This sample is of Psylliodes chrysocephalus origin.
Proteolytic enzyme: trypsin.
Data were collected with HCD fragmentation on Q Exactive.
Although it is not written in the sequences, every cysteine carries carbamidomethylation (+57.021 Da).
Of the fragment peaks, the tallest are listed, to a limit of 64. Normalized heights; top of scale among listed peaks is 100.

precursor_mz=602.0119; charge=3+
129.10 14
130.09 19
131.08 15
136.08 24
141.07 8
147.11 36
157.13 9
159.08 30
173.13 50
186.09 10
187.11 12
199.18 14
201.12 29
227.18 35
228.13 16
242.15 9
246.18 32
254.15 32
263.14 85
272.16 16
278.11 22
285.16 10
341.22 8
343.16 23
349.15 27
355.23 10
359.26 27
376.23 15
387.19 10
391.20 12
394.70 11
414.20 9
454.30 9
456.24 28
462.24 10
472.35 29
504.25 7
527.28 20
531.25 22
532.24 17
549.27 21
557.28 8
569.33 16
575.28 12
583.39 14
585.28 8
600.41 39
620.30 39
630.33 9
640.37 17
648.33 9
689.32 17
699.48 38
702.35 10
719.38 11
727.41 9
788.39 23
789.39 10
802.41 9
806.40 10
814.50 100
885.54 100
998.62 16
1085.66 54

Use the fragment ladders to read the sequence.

The 3+ precursor at m/z 602.0119 corresponds to a neutral mass of 1803.014 Da.

y series, C-terminal end first, starting from the mass of water plus a proton (19.018):
y1 147.11: +128.09 = K
y2 246.18: +99.07 = V
y3 359.26: +113.08 = L/I
y4 472.35: +113.09 = L/I
y5 600.41: +128.06 = Q
y6 699.48: +99.07 = V
y7 814.50: +115.02 = D
y8 885.54: +71.04 = A
y9 998.62: +113.08 = L/I
y10 1085.66: +87.04 = S
What remains between the final y ion and the whole peptide (MH+)? 718.36 = residues left unassigned

The b ions, taken from the N-terminus, build up from a proton (1.007):
b2 159.08: +158.07 = a gap that could be A + S, or G + T
b3 272.16: +113.08 = L/I
b5 549.27: +277.11 = a gap that could be N + Y
b6 620.30: +71.03 = A
b7 719.38: +99.08 = V
b8 806.40: +87.02 = S

From these steps alone: {158.07}L{277.11}AVSLADVQLLVK. Leu and Ile weigh the same, so both are written L.

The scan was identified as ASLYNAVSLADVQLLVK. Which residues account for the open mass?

158.07 = AS (calculated 158.069)
277.11 = YN (calculated 277.106)
Peptide mass: 1803.014 Da (calculated).

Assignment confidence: 0.99
Annotated peaks: y1-H2O at 129.10, y1-NH3 at 130.09, a2 at 131.08, Y immonium at 136.08, b2-H2O at 141.07, y1 at 147.11, b2 at 159.08, internal SL-CO at 173.13, internal NA at 186.09, internal VS at 187.11, internal LL-CO at 199.18, internal SL at 201.12, internal LL at 227.18, internal VQ at 228.13, internal QL at 242.15, y2 at 246.18, b3-H2O at 254.15, b3 at 272.16, internal YN at 278.11, internal NAV at 285.16, internal VQL at 341.22, internal DVQ at 343.16, internal YNA at 349.15, internal QLL at 355.23, y3 at 359.26, internal SLAD at 387.19, internal LYN at 391.20, internal ADVQ at 414.20, internal VQLL at 454.30, internal DVQL at 456.24, internal LYNA at 462.24, y4 at 472.35, b5-H2O at 531.25, b5-NH3 at 532.24, b5 at 549.27, y5 at 600.41, b6 at 620.30, y6 at 699.48, b7-NH3 at 702.35, b7 at 719.38, b8-H2O at 788.39, b8 at 806.40, y7 at 814.50, y8 at 885.54, y9 at 998.62, y10 at 1085.66